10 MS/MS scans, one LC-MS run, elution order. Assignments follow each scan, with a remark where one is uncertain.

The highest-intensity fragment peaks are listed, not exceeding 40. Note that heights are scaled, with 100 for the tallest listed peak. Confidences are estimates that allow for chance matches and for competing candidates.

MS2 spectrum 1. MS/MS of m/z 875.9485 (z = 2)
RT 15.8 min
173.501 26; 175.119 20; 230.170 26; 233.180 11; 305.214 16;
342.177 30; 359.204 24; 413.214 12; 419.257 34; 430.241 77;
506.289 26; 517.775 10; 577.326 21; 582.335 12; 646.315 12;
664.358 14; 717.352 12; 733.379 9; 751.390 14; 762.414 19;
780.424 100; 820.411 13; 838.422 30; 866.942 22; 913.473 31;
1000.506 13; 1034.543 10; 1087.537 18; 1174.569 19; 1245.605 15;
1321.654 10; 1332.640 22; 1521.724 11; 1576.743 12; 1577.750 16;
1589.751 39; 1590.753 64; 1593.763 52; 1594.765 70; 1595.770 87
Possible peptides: {"[+304.2071]-NSASSSPVASEAPSR": "99%"}
Interpreted peaks: y1 175.119; cleaved tag 305.214; y3-NH3 342.177; y3 359.204; y4-NH3 413.214; b1 419.257; y4 430.241; b2 506.289; b3 577.326; y6 646.315; b4 664.358; y7 717.352; b5-H2O 733.379; b5 751.390; b6-H2O 820.411; b6 838.422; p-H2O^2 866.942; y9 913.473; y10 1000.506; b8 1034.543; y11 1087.537; y12 1174.569; y13 1245.605; b11 1321.654; y14 1332.640

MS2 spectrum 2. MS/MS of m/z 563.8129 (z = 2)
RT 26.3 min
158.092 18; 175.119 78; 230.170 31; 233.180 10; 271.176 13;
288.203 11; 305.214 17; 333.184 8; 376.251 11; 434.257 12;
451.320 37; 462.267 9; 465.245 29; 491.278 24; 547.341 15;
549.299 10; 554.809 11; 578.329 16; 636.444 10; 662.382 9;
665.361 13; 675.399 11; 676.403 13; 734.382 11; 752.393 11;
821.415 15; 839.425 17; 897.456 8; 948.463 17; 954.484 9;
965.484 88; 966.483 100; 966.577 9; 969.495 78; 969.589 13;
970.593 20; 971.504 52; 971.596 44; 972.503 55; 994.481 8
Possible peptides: {"[+304.2071]-C[+57.0215]LSSSLR": "90%", "[+304.2071]-C[+57.0215]LSSSIR": "10%"}
Leucine and isoleucine cannot be told apart here.
Interpreted peaks under the best match: y1-NH3 158.092; y1 175.119; y2-NH3 271.176; y2 288.203; cleaved tag 305.214; y4 462.267; b1 465.245; y5 549.299; p-H2O^2 554.809; b2 578.329; y6 662.382; b3 665.361; b4-H2O 734.382; b4 752.393; b5-H2O 821.415; b5 839.425

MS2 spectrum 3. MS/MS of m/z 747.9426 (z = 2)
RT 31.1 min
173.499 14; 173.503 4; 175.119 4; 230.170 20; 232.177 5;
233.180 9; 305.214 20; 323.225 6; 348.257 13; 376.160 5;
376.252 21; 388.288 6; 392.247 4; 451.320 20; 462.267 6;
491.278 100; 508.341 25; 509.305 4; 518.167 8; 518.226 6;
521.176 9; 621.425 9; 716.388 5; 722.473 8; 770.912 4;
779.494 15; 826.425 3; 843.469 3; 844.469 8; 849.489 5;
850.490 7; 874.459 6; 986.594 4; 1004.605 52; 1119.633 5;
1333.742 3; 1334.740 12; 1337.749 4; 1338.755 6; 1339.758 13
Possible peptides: {"[+304.2071]-ADPQGTLGK[+304.2071]": "99%"}
Interpreted peaks: cleaved tag 305.214; a1 348.257; b1 376.252; y1 451.320; b2 491.278; y2 508.341; y3 621.425; b4 716.388; y4 722.473; y5 779.494; b6 874.459; y7-H2O 986.594; y7 1004.605; y8 1119.633

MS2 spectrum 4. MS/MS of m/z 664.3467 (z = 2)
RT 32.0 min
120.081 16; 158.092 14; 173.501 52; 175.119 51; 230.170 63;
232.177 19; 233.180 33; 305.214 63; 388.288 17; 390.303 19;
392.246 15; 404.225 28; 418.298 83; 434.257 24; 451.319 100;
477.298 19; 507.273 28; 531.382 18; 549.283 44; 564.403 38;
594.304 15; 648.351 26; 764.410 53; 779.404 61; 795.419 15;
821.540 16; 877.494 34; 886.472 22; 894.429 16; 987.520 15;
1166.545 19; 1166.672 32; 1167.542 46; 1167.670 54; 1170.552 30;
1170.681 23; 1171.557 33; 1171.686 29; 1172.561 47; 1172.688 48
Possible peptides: {"[+304.2071]-EDVFEQTR": "99%"}
Interpreted peaks: imm(F) 120.081; y1-NH3 158.092; y1 175.119; cleaved tag 305.214; y3 404.225; b1 434.257; b2 549.283; b3 648.351; y6 779.404; b4 795.419; y7 894.429

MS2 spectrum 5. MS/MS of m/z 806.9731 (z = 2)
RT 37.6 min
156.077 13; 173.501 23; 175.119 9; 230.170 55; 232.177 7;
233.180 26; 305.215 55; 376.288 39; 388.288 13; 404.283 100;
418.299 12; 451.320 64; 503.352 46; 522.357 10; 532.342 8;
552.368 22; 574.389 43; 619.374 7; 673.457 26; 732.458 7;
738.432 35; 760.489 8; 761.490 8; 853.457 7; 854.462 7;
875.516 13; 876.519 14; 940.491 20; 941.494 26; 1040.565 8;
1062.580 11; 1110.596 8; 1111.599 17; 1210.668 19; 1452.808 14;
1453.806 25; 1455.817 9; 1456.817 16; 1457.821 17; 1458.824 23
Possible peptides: {"[+304.2071]-VVAVSDGETK[+304.2071]": "99%"}
Interpreted peaks: cleaved tag 305.215; a1 376.288; b1 404.283; y1 451.320; b2 503.352; y2 552.368; b3 574.389; b4 673.457; y4 738.432; b5 760.489; y5 853.457; y5 13C 854.462; b6 875.516; y6 940.491; y8 1110.596

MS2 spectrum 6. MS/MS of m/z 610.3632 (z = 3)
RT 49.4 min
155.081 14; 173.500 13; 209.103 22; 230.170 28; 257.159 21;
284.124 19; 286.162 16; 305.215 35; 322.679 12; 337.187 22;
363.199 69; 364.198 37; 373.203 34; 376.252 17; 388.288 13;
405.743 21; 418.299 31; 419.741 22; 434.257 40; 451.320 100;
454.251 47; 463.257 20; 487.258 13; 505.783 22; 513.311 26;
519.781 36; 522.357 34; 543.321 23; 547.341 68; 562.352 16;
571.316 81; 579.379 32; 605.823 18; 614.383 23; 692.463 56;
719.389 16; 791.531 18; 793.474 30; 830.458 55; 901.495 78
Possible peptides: {"[+304.2071]-IEPADAHVLQK[+304.2071]": "99%"}
Interpreted peaks: internal-PAD 284.124; cleaved tag 305.215; b1 418.299; y1 451.320; b7^2 519.781; b2 547.341; y2-NH3 562.352; y2 579.379; y3 692.463; y4 791.531; b5 830.458; b6 901.495

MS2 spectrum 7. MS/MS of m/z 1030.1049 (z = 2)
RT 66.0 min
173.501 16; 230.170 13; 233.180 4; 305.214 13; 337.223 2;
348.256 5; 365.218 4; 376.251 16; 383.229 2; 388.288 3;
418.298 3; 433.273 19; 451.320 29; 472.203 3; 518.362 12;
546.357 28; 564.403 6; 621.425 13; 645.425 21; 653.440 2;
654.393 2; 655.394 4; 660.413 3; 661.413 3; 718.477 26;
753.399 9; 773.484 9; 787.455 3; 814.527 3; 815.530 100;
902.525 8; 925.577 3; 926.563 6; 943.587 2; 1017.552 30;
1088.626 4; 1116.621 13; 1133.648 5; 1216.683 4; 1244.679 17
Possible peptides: {"[+304.2071]-AGIVQEDVQPPGLK[+304.2071]": "99%"}
Interpreted peaks: cleaved tag 305.214; a1 348.256; internal-PPGL 365.218; b1 376.251; b2 433.273; y1 451.320; internal-VQED 472.203; a3 518.362; b3 546.357; y2 564.403; y3 621.425; b4 645.425; y4 718.477; b5 773.484; y5 815.530; b6 902.525; y6-NH3 926.563; y6 943.587; b7 1017.552; a8 1088.626; b8 1116.621; a9 1216.683; b9 1244.679

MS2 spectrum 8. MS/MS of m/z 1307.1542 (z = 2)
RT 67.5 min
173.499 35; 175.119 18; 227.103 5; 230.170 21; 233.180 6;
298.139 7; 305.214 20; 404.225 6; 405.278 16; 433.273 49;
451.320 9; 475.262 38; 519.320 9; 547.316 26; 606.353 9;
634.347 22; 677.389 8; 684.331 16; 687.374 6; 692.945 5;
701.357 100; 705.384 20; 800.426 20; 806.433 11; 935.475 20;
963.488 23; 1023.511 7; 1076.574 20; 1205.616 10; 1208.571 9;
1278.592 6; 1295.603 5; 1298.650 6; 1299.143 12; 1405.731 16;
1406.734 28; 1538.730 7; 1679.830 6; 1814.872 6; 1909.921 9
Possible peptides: {"[+304.2071]-QNSATESADSIEIYVPEAQTR": "99%"}
Interpreted peaks: y1 175.119; internal-PE 227.103; internal-PEA 298.139; cleaved tag 305.214; y3 404.225; a1 405.278; b1 433.273; y4 475.262; a2 519.320; b2 547.316; a3 606.353; b3 634.347; a4 677.389; y6-NH3 684.331; b4-H2O 687.374; y6 701.357; b4 705.384; y7 800.426; b5 806.433; b6 935.475; y8 963.488; y9 1076.574; y10 1205.616; b9 1208.571; b10 1295.603; p-NH3^2 1298.650; p-NH3^2 13C 1299.143; y12 1405.731

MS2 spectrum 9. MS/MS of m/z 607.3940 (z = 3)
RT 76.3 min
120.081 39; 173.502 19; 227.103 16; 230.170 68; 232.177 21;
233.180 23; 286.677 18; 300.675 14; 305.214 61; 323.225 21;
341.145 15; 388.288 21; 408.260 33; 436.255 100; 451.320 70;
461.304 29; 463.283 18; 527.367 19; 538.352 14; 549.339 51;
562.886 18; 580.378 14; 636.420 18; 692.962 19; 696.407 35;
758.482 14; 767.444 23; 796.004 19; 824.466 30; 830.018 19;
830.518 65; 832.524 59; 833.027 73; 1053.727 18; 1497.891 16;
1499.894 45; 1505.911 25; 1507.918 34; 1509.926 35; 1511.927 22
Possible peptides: {"[+304.2071]-MIFAGIK[+304.2071]K[+304.2071]": "65%", "[+304.2071]-MIFAGK[+304.2071]IK[+304.2071]": "35%"}
Another sequence also explains some of the peaks.
Interpreted peaks under the best match: imm(F) 120.081; cleaved tag 305.214; a1 408.260; b1 436.255; y1 451.320; y4^2 527.367; b2 549.339; y5^2 562.886; y6^2 636.420; y7^2 692.962; b3 696.407; b4 767.444; b5 824.466; y4 1053.727

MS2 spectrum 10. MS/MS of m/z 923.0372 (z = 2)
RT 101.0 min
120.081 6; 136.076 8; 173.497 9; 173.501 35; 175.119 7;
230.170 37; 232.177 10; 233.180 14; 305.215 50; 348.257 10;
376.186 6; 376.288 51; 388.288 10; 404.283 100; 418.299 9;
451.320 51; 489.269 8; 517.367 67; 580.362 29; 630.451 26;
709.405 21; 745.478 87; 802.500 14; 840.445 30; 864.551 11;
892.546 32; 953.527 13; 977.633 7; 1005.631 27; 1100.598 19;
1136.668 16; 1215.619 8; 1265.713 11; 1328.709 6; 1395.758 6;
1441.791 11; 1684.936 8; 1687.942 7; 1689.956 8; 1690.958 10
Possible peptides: {"[+304.2071]-VLLDFLMEEK[+304.2071]": "99%"}
Interpreted peaks: imm(F) 120.081; cleaved tag 305.215; internal-LDF 376.186; a1 376.288; b1 404.283; y1 451.320; internal-LLDF 489.269; b2 517.367; y2 580.362; b3 630.451; y3 709.405; b4 745.478; y4 840.445; a5 864.551; b5 892.546; y5 953.527; a6 977.633; b6 1005.631; y6 1100.598; b7 1136.668; y7 1215.619; b8 1265.713; y8 1328.709; y9 1441.791

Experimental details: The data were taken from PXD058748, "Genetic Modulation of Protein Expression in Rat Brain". Taxonomy: Rattus norvegicus. Conditions of this sample: material: whole brain. The digesting enzyme was trypsin. Instrument: Orbitrap Fusion, HCD.